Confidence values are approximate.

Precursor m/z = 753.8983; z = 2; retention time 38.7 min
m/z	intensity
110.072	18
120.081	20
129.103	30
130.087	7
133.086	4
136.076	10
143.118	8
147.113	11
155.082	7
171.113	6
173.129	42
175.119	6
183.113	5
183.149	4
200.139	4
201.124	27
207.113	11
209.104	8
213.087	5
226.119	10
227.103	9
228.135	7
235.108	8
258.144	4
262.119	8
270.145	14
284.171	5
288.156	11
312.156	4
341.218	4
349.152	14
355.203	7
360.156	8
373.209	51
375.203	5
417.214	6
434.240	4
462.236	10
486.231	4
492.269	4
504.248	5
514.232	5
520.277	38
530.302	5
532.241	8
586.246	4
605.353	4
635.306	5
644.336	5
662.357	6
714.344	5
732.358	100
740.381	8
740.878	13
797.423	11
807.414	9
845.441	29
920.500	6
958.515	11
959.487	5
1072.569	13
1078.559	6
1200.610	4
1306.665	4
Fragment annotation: 120.081: immonium F; 129.103: y1-18; 130.087: y1-17; 147.113: y1; 173.129: a2; 183.113: b2-18; 200.139: internal NL-28; 201.124: b2; 207.113: internal SF-28; 213.087: internal PD; 227.103: internal PE; 228.135: internal NL; 235.108: internal SF; 258.144: y2-18; 262.119: internal FN; 270.145: b3-18; 288.156: b3; 341.218: internal NLI; 349.152: internal SFN; 360.156: internal PDF; 373.209: y3; 375.203: internal FNL; 417.214: b4-18; 462.236: internal LSFN; 520.277: y4; 532.241: b5-17; 635.306: y5; 644.336: b6-18; 662.357: b6; 714.344: y6-18; 732.358: y6; 845.441: y7; 1072.569: y9; 1306.665: y11
Candidates, best first:
#1 SLSFNLIPDFPEK - almost certain
Mods: none; Theoretical neutral mass: 1505.7766 Da; Mass error: +3.6 ppm; Intensity explained: 72%; Backbone bonds with an ion: 9 of 12; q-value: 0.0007; Protein match: Thiol proteinase inhibitor (KNG1, A0A384D9F9); Residues: 584-596; Measured neutral mass: 1505.782 Da; Order taken from the database: S1-L2, N5-L6, P11-E12

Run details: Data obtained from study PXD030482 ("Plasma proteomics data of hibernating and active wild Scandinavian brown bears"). Sample species: Ursus arctos arctos. Recorded for this sample: material: blood plasma (EDTA); extract: 50K MWCO filter permeate. Enzyme used for proteolysis: trypsin. Fragmentation: HCD; instrument: Q Exactive HF.